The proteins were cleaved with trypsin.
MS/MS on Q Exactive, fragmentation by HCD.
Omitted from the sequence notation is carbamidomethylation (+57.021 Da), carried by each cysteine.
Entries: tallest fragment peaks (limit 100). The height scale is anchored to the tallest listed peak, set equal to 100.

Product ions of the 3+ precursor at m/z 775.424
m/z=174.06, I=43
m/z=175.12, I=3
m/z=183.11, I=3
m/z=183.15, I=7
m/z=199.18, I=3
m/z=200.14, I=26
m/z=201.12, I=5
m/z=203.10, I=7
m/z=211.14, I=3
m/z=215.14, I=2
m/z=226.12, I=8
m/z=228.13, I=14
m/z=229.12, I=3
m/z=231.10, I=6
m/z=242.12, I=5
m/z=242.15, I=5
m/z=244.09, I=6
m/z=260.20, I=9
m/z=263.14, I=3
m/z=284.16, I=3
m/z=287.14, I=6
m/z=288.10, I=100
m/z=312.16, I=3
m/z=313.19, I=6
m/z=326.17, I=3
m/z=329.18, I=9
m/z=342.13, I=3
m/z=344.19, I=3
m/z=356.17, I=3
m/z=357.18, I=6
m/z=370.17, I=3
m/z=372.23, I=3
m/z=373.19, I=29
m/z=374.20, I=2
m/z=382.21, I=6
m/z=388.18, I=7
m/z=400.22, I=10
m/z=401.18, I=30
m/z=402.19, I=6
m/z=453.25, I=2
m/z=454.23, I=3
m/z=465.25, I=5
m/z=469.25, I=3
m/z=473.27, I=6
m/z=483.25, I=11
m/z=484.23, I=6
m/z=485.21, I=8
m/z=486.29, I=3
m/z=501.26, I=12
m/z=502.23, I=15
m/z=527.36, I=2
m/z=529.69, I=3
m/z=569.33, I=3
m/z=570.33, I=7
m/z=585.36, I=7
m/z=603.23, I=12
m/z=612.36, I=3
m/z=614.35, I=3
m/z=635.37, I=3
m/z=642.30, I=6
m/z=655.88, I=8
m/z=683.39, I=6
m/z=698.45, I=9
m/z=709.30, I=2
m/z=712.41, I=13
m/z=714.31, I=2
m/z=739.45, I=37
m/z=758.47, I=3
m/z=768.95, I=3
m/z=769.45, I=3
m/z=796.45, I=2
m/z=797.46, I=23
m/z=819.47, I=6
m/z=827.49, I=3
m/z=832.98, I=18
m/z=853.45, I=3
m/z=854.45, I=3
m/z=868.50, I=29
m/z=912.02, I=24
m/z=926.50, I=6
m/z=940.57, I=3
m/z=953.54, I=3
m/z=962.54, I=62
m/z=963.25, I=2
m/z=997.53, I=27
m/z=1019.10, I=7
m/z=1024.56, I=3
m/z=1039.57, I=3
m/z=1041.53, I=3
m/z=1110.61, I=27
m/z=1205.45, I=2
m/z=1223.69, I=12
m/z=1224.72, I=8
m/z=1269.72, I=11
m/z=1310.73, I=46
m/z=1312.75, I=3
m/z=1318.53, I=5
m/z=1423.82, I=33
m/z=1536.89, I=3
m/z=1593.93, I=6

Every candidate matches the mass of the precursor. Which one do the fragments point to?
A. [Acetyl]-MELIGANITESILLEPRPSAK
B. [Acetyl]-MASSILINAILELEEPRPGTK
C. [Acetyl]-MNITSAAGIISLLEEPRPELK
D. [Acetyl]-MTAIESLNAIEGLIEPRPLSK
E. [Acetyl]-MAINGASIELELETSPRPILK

[Acetyl]-MNITSAAGIISLLEEPRPELK, option C.

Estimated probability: 99%
Fragment annotation: 174.06 is b1 | 183.11 is int(IS-H2O) | 200.14 is int(NI-CO) | 201.12 is int(IS) | 215.14 is int(IT) | 228.13 is int(NI) | 242.15 is int(AGI) | 260.20 is y2 | 287.14 is int(SAAG) | 288.10 is b2 | 313.19 is y5-NH3++ | 329.18 is int(NIT) | 373.19 is a3 | 401.18 is b3 | 484.23 is b4-H2O | 485.21 is b4-NH3 | 486.29 is y4 | 502.23 is b4 | 612.36 is y10++ | 642.30 is b6-H2O | 655.88 is y11++ | 712.41 is y12++ | 714.31 is b7-NH3 | 739.45 is y6 | 768.95 is y13++ | 769.45 is y13++ 13C | 797.46 is y14++ | 832.98 is y15++ | 868.50 is y7 | 912.02 is y17++ | 953.54 is y18-H2O++ | 962.54 is y18++ | 997.53 is y8 | 1110.61 is y9 | 1223.69 is y10 | 1310.73 is y11 | 1423.82 is y12 | 1536.89 is y13 | 1593.93 is y14